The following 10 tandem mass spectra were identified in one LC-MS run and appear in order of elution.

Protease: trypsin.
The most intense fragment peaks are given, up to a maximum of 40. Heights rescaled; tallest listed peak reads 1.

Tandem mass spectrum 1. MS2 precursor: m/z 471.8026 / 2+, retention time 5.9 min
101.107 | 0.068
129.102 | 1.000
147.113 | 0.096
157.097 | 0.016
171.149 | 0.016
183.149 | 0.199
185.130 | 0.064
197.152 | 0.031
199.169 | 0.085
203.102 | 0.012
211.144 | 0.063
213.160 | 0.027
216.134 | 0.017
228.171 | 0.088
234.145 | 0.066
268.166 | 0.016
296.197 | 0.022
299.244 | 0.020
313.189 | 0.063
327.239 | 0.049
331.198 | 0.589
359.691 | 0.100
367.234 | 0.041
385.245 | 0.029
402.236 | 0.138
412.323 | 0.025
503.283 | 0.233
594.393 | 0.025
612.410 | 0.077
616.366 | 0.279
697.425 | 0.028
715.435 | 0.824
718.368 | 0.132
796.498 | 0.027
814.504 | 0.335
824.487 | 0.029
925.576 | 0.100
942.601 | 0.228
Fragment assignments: y1 = 147.113; y2 = 234.145; y3 = 331.198; y4 = 402.236; y5 = 503.283; y6 = 616.366; y7 = 715.435; y8 = 814.504; b2 = 228.171; b3 = 327.239; b6 = 612.410; b8 = 796.498; y1-H2O = 129.102; y2-H2O = 216.134; y3-H2O = 313.189; y7-H2O = 697.425; b2-NH3 = 211.144; b6-H2O = 594.393; a1 = 101.107; a3 = 299.244; precursor = 942.601; int(VI) = 213.160; int(VITA) = 385.245
Best hit: KVVITAPSK
Chance of being right: 99%
Also possible: none

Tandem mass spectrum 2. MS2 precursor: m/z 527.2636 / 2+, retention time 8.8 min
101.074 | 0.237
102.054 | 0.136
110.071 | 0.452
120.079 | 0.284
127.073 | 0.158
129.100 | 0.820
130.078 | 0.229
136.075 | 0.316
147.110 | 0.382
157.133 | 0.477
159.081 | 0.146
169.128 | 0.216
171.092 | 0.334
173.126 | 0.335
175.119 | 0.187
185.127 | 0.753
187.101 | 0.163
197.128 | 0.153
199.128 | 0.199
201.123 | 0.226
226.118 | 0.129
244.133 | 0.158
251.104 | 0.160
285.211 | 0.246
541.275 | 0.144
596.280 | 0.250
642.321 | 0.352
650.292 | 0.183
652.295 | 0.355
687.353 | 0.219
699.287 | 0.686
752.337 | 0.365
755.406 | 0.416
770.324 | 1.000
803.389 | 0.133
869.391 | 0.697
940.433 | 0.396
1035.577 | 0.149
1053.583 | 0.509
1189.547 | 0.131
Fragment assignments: y1 = 175.119; y6 = 596.280; y7 = 699.287; y8 = 770.324; y9 = 869.391; y10 = 940.433; b2 = 185.127; a2 = 157.133; immonium Y = 136.075
Best hit: IAVACSGGGYR
Chance of being right: 99%
Also possible: none

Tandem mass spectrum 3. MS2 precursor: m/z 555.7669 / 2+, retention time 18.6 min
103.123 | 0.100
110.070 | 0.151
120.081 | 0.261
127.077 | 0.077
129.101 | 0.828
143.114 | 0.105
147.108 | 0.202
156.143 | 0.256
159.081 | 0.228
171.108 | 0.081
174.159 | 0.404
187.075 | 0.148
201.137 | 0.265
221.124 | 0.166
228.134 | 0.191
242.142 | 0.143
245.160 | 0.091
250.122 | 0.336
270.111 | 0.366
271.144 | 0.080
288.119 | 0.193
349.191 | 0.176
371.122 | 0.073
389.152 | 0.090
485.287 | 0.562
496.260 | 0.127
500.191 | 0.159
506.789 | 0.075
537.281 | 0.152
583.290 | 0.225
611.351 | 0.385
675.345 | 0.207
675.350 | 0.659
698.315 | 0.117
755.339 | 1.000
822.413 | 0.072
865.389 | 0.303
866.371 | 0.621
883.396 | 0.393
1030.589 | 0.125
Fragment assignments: y2 = 250.122; y3 = 349.191; y4 = 496.260; y5 = 583.290; y6 = 698.315; y7 = 755.339; y8 = 883.396; b3 = 228.134; y1-H2O = 129.101; y8-H2O = 865.389; y8-NH3 = 866.371; immonium F = 120.081
Best hit: GGIQGDSFVCK
Chance of being right: 99%
Also possible: none

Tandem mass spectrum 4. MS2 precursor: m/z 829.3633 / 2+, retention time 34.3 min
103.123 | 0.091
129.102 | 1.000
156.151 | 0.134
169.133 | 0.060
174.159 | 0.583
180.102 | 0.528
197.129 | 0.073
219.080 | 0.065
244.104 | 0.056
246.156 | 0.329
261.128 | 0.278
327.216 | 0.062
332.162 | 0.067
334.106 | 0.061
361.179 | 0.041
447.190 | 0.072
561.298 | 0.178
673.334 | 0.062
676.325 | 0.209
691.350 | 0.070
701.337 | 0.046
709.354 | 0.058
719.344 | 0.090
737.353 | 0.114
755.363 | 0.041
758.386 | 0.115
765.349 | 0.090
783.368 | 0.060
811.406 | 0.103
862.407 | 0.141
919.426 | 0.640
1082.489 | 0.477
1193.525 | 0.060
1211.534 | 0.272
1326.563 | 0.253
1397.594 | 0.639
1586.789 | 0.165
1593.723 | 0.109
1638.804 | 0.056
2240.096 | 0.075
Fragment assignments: y2 = 246.156; y3 = 361.179; y5 = 561.298; y6 = 676.325; y7 = 862.407; y8 = 919.426; y9 = 1082.489; y10 = 1211.534; y11 = 1326.563; y12 = 1397.594; b2 = 261.128; b3 = 332.162; b4 = 447.190; y10-H2O = 1193.525; b2-CH4SO = 197.129; int(M[Oxidation]A) = 219.080; int(M[Oxidation]AD) = 334.106
Best hit: IM[Oxidation]ADEYGWDVTDAR
Chance of being right: 99%
Also possible: none

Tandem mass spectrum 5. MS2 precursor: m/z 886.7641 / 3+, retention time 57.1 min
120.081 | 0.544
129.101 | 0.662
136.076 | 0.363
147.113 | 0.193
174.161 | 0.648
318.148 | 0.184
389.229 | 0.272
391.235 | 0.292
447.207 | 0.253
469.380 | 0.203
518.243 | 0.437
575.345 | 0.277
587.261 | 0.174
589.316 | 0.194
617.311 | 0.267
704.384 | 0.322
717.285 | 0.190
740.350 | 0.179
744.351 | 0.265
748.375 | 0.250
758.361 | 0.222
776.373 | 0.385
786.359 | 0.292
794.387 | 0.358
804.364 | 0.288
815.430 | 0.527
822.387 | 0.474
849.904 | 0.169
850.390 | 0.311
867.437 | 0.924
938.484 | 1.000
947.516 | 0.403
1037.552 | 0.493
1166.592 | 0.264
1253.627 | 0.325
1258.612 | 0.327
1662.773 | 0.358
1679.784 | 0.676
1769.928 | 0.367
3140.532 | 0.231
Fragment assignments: y1 = 147.113; y5 = 575.345; y6 = 704.384; y7 = 867.437; y8 = 938.484; y9 = 1037.552; y10 = 1166.592; y11 = 1253.627; y13++ = 758.361; b8 = 744.351; y1-H2O = 129.101; immonium F = 120.081; immonium Y = 136.076
Best hit: ALNGVSSDIQGTDFSEVAYESVLEK
Chance of being right: 90%
Also possible: none

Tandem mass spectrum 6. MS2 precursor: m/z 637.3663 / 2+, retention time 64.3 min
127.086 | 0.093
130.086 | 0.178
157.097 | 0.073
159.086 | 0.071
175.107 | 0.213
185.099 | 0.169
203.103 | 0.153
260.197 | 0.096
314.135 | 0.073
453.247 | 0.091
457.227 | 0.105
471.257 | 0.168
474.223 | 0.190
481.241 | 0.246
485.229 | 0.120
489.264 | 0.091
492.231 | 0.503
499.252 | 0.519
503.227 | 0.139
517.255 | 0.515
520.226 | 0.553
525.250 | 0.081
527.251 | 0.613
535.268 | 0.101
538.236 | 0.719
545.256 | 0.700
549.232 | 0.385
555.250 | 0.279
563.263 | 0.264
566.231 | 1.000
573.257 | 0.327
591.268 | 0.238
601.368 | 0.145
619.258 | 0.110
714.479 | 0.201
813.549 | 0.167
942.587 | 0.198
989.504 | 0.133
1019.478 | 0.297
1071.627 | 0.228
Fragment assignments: y2 = 260.197; y6 = 714.479; y7 = 813.549; y8 = 942.587; y9 = 1071.627; b2 = 203.103; y1-NH3 = 130.086; b3-H2O = 314.135; a2 = 175.107
Best hit: TTEEVLDLILK
Chance of being right: 90%
Also possible: none

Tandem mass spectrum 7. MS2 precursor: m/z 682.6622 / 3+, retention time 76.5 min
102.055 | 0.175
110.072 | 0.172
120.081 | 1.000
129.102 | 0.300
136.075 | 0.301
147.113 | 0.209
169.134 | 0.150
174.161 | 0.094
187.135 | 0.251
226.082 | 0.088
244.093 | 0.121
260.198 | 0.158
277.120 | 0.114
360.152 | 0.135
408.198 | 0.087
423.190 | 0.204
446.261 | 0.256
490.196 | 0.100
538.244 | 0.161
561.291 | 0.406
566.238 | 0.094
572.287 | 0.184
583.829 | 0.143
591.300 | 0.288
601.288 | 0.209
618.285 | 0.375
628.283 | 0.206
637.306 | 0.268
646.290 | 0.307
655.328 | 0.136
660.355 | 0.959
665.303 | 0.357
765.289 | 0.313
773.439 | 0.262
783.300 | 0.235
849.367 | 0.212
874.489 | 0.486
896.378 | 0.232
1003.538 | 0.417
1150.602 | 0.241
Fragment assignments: y1 = 147.113; y2 = 260.198; y4 = 446.261; y5 = 561.291; y6 = 660.355; y7 = 773.439; y8 = 874.489; y9 = 1003.538; y10 = 1150.602; b2 = 244.093; b6 = 783.300; b7 = 896.378; y1-H2O = 129.102; b2-H2O = 226.082; b4-H2O = 490.196; b6-H2O = 765.289; a1 = 102.055; int(FE) = 277.120; int(M[Oxidation]IF) = 408.198; immonium F = 120.081; immonium Y = 136.075
Best hit: ENYTQM[Oxidation]IFETIVDGEIK
Chance of being right: 99%
Also possible: none

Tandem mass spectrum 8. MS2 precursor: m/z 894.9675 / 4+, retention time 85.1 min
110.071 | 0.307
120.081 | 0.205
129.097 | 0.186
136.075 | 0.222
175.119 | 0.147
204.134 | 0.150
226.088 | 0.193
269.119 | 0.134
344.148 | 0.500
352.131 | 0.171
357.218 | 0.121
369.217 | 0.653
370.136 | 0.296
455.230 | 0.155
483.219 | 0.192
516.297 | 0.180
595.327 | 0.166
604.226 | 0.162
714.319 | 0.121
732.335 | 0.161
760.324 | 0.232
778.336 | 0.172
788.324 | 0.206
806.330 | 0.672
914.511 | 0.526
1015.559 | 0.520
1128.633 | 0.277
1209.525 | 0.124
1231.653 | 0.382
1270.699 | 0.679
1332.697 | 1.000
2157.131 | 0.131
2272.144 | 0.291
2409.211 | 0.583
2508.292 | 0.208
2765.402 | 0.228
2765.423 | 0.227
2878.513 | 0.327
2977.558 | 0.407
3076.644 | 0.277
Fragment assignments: y2 = 204.134; y13 = 1270.699; y21 = 2157.131; y22 = 2272.144; y23 = 2409.211; y24 = 2508.292; y27 = 2765.402; y28 = 2878.513; y29 = 2977.558; y30 = 3076.644; b4-H2O = 370.136; b5-H2O = 483.219; immonium H = 110.071; immonium Y = 136.075
Best hit: ENSGLVVISGIVHDVSGYITEHPGGETLLQASLGK
Chance of being right: 90%
Also possible: none
Probably mixed in: DDLITCLTGEVIFPPR/2 at m/z 894.96, with y1 = 175.119; b3 = 344.148; y4 = 516.297; y8 = 914.511; y9 = 1015.559; y11 = 1231.653; y12 = 1332.697

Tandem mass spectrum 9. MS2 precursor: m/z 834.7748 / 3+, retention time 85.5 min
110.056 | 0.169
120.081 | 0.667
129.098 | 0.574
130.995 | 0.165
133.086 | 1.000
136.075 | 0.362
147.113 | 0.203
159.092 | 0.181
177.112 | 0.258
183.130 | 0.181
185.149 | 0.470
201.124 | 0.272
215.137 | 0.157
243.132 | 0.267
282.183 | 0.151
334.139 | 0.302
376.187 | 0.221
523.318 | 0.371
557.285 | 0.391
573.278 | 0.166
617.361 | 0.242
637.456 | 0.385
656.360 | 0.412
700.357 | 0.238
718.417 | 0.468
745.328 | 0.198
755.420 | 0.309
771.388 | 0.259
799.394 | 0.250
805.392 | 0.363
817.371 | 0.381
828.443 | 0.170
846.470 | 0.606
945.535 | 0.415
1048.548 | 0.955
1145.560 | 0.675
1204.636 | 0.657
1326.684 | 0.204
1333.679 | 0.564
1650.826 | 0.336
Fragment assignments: y5 = 617.361; y6 = 718.417; y7 = 846.470; y8 = 945.535; y9 = 1048.548; y11 = 1204.636; y12 = 1333.679; b2 = 201.124; b7 = 656.360
Best hit: VTDGALVVVDTVEGVCVQTETVLR
Chance of being right: 90%
Also possible: none

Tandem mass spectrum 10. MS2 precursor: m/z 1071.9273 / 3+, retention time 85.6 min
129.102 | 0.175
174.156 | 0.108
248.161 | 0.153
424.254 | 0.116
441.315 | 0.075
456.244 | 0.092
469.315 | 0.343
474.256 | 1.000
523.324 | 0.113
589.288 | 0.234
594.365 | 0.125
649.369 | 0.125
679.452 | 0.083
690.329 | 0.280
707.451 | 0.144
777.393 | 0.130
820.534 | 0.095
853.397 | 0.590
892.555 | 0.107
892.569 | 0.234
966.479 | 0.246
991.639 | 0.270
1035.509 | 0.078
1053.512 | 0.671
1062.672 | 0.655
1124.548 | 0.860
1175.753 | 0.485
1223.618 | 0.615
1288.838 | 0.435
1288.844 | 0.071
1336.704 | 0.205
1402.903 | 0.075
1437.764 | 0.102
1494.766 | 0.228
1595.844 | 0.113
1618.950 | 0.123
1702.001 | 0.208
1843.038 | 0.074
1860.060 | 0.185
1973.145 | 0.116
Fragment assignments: y2 = 248.161; y4 = 474.256; y5 = 589.288; y6 = 690.329; y7 = 853.397; y8 = 966.479; y9 = 1053.512; y10 = 1124.548; y11 = 1223.618; y12 = 1336.704; y13 = 1437.764; y14 = 1494.766; b4 = 469.315; b6 = 679.452; b8 = 892.555; b9 = 991.639; b10 = 1062.672; b11 = 1175.753; b12 = 1288.838; b15 = 1618.950; y1-H2O = 129.102; y4-H2O = 456.244; y9-H2O = 1035.509; b10-NH3++ = 523.324; b16-H2O = 1702.001; b18-H2O = 1860.060; b19-H2O = 1973.145; int(PINV) = 424.254; int(PINVVA) = 594.365
Best hit: KLNIPINVVALINDTTGTLVASLYTDPETK
Chance of being right: 99%
Also possible: none